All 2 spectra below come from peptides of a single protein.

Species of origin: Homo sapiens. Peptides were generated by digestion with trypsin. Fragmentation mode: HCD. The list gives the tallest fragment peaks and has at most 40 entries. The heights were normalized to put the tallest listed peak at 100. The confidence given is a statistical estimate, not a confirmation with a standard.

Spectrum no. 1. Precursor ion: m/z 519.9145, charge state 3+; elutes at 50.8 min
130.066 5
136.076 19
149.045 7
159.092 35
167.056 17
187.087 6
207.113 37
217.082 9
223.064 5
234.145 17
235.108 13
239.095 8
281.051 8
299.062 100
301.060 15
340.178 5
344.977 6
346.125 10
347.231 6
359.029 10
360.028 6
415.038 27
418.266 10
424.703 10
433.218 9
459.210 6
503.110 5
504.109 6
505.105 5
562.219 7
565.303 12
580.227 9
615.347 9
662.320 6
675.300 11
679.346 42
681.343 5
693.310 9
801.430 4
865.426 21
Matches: {"AYTDELWNM(+15.99)ALSK": "confident, 99%"}
Fragment matches: 136.076 (Y immonium), 159.092 (W immonium), 207.113 (a2), 217.082 (internal TD), 234.145 (y2), 235.108 (b2), 340.178 (y6^2), 346.125 (internal TDE), 347.231 (y3), 418.266 (y4), 424.703 (y7-NH3^2), 433.218 (y7^2), 459.210 (internal TDEL), 562.219 (b5-H2O), 565.303 (y5), 580.227 (b5), 615.347 (y6-CH4SO), 662.320 (y11^2), 675.300 (b6-H2O), 679.346 (y6), 693.310 (b6), 801.430 (y7-CH4SO), 865.426 (y7)

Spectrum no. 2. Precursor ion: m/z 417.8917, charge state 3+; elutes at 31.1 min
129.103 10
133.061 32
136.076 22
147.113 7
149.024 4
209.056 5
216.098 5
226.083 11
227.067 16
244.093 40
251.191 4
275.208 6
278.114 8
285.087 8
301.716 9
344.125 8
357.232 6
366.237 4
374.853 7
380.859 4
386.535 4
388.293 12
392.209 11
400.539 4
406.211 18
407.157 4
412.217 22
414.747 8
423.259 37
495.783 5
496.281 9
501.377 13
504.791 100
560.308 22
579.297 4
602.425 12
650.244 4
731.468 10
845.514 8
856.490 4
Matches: {"DQYNETLLKK": "confident, 99%"}
Fragment matches: 129.103 (y1-H2O), 136.076 (Y immonium), 147.113 (y1), 216.098 (a2), 226.083 (b2-H2O), 227.067 (b2-NH3), 244.093 (b2), 251.191 (y4^2), 275.208 (y2), 278.114 (internal YN), 301.716 (y5^2), 357.232 (y6-H2O^2), 366.237 (y6^2), 388.293 (y3), 407.157 (b3), 412.217 (prec-NH3^3), 414.747 (y7-NH3^2), 423.259 (y7^2), 495.783 (y8-H2O^2), 496.281 (y8-NH3^2), 501.377 (y4), 504.791 (y8^2), 560.308 (y9-NH3^2), 602.425 (y5), 650.244 (b5), 731.468 (y6), 845.514 (y7)

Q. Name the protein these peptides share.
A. Exocyst complex component 6 (EXOC6, Q8TAG9).

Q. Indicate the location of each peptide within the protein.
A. AYTDELWNMALSK (359-371), DQYNETLLKK (422-431).

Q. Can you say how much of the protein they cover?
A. 3%, that is 23 of 804 residues.